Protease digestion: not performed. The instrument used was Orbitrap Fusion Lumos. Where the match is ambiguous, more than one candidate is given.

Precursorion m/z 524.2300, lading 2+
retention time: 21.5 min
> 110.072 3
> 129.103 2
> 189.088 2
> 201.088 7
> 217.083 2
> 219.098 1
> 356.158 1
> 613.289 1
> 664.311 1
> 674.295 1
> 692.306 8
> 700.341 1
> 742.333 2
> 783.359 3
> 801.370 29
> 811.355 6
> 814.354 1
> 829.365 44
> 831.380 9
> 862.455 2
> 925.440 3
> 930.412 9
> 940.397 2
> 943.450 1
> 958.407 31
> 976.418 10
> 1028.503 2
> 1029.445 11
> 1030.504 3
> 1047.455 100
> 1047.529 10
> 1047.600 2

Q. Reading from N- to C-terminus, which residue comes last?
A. Alanine, written A.

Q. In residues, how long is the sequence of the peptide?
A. Residue count: 9.

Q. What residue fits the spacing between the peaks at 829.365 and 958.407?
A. The gap is 129.042, which matches glutamate (E), residue mass 129.043.

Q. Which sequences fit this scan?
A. SEMRTSHEA
Certainty: 0.99

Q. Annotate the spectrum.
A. 110.072 (H immonium), 189.088 (a2), 201.088 (y2-18), 217.083 (b2), 219.098 (y2), 356.158 (y3), 664.311 (a6), 674.295 (b6-18), 692.306 (b6), 700.341 (y6), 801.370 (a7), 811.355 (b7-18), 814.354 (y7-17), 829.365 (b7), 831.380 (y7), 930.412 (a8), 940.397 (b8-18), 958.407 (b8), 1047.455 (prec)

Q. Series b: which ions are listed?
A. b2, b6, b7 and b8.

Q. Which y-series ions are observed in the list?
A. y2, y3, y6 and y7.

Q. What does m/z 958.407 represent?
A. Assignment for m/z 958.407: b8, i.e. the first 8 residues (SEMRTSHE), charge 1+.

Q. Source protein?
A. Lethal(3)malignant brain tumor-like protein 3 (L3MBTL3, Q96JM7), residues 646 to 654.